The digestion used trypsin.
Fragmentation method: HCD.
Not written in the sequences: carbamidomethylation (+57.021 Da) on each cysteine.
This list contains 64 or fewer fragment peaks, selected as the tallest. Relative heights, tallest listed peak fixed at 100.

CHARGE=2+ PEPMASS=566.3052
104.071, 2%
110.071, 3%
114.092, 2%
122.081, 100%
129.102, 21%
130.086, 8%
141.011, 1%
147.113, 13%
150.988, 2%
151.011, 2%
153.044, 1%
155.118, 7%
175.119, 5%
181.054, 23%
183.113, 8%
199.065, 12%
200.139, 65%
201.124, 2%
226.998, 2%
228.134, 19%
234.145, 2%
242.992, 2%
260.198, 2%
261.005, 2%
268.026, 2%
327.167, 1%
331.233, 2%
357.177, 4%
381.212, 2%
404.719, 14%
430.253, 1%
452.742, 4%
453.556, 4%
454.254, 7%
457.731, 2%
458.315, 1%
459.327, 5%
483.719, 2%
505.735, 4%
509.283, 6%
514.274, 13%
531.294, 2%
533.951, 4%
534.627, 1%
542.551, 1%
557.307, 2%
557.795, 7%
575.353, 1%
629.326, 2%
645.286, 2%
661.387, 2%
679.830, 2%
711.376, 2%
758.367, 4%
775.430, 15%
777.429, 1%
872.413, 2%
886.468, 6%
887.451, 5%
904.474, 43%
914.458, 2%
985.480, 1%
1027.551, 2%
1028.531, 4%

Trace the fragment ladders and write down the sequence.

Precursor (2+) at m/z 566.3052: neutral mass 1130.596 Da.

We read the y series from the C-terminus, starting from water plus a proton (19.018):
y1 147.113: +128.095 = K
y2 260.198: +113.085 = L/I
y3 331.233: +71.035 = A
y4 459.327: +128.094 = K
y6 661.387: +202.060 = a gap that fits A + M, or D + S (order open)
y7 775.430: +114.043 = N
y8 904.474: +129.044 = E
Step from the final y ion to the whole peptide (MH+): 227.13 = a gap that fits A + R, or L/I + N, or Q + V (order open)

The b ladder begins at 1.007 (a proton) and is read from the N-terminus:
b2 228.134: +227.127 = a gap that fits A + R, or L/I + N, or Q + V (order open)
b3 357.177: +129.043 = E
b(n) 872.413: +515.236 = an unassigned stretch
Remaining mass between the last b ion and MH+ - H2O: 241.18 = a gap that fits K + L/I (order open)

Partial sequence: [227.127 Da]EN[202.060 Da]KALK. L stands for leucine or isoleucine, which have the same mass.

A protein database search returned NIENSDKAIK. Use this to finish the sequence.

NI accounts for the 227.127 gap (calc. 227.127).
SD accounts for the 202.060 gap (calc. 202.059).
Whole peptide: calculated 1130.593 Da, measured 1130.596.

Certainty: 0.99
Peaks accounted for:
200.139 a2
904.474 y8
129.102 y1-H2O
228.134 b2
775.430 y7
147.113 y1
130.086 y1-NH3
557.795 precursor-NH3^2
509.283 y9^2
886.468 y8-H2O
459.327 y4
887.451 y8-NH3
357.177 b3
452.742 y8^2
661.387 y6
331.233 y3
557.307 precursor-H2O^2
872.413 b8
260.198 y2